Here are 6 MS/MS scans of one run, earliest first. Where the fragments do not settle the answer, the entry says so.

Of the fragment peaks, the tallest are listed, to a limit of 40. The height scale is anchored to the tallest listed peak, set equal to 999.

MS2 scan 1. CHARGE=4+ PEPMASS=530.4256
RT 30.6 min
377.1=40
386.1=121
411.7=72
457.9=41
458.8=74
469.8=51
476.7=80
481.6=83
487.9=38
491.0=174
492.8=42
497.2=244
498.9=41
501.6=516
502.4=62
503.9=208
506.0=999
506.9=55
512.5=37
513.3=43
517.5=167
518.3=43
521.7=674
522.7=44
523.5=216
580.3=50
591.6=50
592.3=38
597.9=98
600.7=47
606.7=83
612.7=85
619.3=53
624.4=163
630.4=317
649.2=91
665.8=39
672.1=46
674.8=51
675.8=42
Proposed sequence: DDS[+79.9663]HSAEDS[+79.9663]EDEKDDHK
Reliability: 45%
Other possibilities: DDSHS[+79.9663]AEDS[+79.9663]EDEKDDHK (confidence 40%); another sequence or form (confidence 15%)
Localization is not certain.
Explained peaks under the best match:
ion	m/z
y6++	386.1
y4-NH3+	497.2
b9-H3PO4++	503.9
p-H3PO4++++	506.0
b15+++	612.7
y15+++	630.4
y10++	649.2

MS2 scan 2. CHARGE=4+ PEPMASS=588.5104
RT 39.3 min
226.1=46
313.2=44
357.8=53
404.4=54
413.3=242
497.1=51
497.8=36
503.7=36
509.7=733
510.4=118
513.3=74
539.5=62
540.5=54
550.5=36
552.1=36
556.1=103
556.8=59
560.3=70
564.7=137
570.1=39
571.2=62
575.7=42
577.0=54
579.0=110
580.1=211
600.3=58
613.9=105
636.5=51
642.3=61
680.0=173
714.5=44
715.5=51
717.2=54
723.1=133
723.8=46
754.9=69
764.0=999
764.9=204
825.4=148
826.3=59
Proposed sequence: LAAGAESPQPASGNS[+79.9663]PSEDDRSK
Reliability: 55%
Other possibilities: LAAGAESPQPASGNSPSEDDRS[+79.9663]K (confidence 20%); LAAGAESPQPASGNSPS[+79.9663]EDDRSK (confidence 5%); LAAGAESPQPAS[+79.9663]GNSPSEDDRSK (confidence 5%)
Localization is not certain.
Explained peaks under the best match:
ion	m/z
b4+	313.2
b9++	413.3
y14+++	509.7
b6+	513.3
b7+	600.3
y17+++	613.9
y11++	636.5
y12++	680.0
y21+++	723.1
y14++	764.0
b9+	825.4
b9+ isotope	826.3

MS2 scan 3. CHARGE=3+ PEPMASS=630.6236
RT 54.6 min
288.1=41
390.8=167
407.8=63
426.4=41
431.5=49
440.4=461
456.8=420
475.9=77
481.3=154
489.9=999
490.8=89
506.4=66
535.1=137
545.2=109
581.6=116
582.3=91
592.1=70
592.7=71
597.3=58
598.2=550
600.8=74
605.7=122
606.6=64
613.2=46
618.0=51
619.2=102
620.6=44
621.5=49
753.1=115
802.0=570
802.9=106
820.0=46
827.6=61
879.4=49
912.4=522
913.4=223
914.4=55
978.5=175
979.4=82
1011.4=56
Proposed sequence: NHREQDVVPFQES[+79.9663]PK
Reliability: 90%
PTMs: phosphorylation on S13; Intensity explained: 62%; Bonds covered: 6 of 14
Explained peaks:
ion	m/z
b6++	390.8
y7-H3PO4++	407.8
b7++	440.4
y7++	456.8
b8++	489.9
y8++	506.4
b14+++	582.3
p-H3PO4+++	598.2
y10++	613.2
y13++	820.0
b7+	879.4
y7+	912.4
y7+ isotope	913.4
b8+	978.5
b8+ isotope	979.4
y8+	1011.4

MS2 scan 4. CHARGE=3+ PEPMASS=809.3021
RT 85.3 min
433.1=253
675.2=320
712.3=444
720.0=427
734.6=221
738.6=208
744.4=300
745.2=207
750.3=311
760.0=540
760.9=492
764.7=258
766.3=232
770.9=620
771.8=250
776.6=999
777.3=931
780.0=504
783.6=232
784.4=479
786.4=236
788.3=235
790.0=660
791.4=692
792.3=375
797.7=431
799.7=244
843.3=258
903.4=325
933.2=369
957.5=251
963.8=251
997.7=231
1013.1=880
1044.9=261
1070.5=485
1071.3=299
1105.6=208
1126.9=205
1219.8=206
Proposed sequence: [+42.0106]-MLDPSSS[+79.9663]EEES[+79.9663]DEILEEER
Reliability: 20%
Other possibilities: [+42.0106]-MLDPSS[+79.9663]SEEES[+79.9663]DEILEEER (confidence 20%); [+42.0106]-MLDPS[+79.9663]SSEEES[+79.9663]DEILEEER (confidence 15%); [+42.0106]-MLDPSS[+79.9663]S[+79.9663]EEESDEILEEER (confidence 15%); another sequence or form (confidence 30%)
Localization is not certain.
Explained peaks under the best match:
ion	m/z
y3+	433.1
y5+	675.2
b13-H3PO4++	770.9
p-H3PO4+++	776.6
y6+	788.3
b15++	933.2
y16-H3PO4++	963.8
b16++	997.7
y16++ or b17-H3PO4++	1013.1
y17++	1070.5
y18++ or b18++	1126.9

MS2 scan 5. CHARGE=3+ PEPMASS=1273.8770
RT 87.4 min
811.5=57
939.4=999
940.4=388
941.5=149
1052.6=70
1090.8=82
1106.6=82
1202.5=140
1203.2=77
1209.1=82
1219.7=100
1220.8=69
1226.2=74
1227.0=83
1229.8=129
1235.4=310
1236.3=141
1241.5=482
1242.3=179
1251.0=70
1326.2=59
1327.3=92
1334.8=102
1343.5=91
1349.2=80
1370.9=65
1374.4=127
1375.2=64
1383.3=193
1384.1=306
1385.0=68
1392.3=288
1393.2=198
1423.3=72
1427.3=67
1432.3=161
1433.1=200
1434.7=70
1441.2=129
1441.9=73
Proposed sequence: GHDLSPLASDILTNTS[+79.9663]GS[+79.9663]M[+15.9949]DEGDDYLPPTTPAVEK
Reliability: 10%
Other possibilities: GHDLS[+79.9663]PLASDILTNTSGS[+79.9663]M[+15.9949]DEGDDYLPPTTPAVEK (confidence 5%); GHDLS[+79.9663]PLASDILTNTS[+79.9663]GSM[+15.9949]DEGDDYLPPTTPAVEK (confidence 5%); GHDLS[+79.9663]PLAS[+79.9663]DILTNTSGSM[+15.9949]DEGDDYLPPTTPAVEK (confidence 5%); another sequence or form (confidence 75%)
Localization is not certain.
Explained peaks under the best match:
ion	m/z
y9+	939.4
y9+ isotope	940.4
y10+	1052.6
b11+	1106.6
b12+	1219.7
b12+ isotope	1220.8
p-H3PO4+++	1241.5
b26-H3PO4++	1392.3
b26-H2O++	1432.3
b14+	1434.7
b26++	1441.2

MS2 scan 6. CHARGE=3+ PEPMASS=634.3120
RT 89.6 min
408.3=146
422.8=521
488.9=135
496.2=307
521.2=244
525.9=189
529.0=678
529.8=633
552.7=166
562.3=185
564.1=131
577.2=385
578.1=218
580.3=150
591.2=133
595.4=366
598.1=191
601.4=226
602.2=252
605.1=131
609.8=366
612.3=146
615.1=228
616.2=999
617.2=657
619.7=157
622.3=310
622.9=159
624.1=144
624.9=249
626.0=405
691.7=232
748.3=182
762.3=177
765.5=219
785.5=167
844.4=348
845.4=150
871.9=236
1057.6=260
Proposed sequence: SHS[+79.9663]QDIPVIPNLFPEK
Reliability: 50%
Other possibilities: S[+79.9663]HSQDIPVIPNLFPEK (confidence 40%)
Localization is not certain.
Explained peaks under the best match:
ion	m/z
y9++ or b10-H3PO4++	529.0
y10++	577.2
b11-H2O++	626.0
y12++ or b12++	691.7
b6+	748.3
y7+	844.4
b9+	1057.6

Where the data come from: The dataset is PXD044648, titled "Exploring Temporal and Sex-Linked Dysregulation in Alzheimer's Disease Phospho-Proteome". Source species: Mus musculus. Hippocampus lysed in 2% SDS with protease/phosphatase inhibitors, FASP digestion with LysC/trypsin, C18 desalting, TiO2 phosphopeptide enrichment; 300 ng injected, randomized; NanoAcquity UPLC with Orbitrap Elite LC-MS/MS. The sample: material: hippocampus; time: 9 months of age; extract: TiO2-enriched phosphopeptides. Proteins were proteolysed with trypsin. The fragmentation method was CID, and the measurements were made on LTQ Orbitrap Elite. Low-resolution MS/MS; allow 0.5 m/z on fragment masses.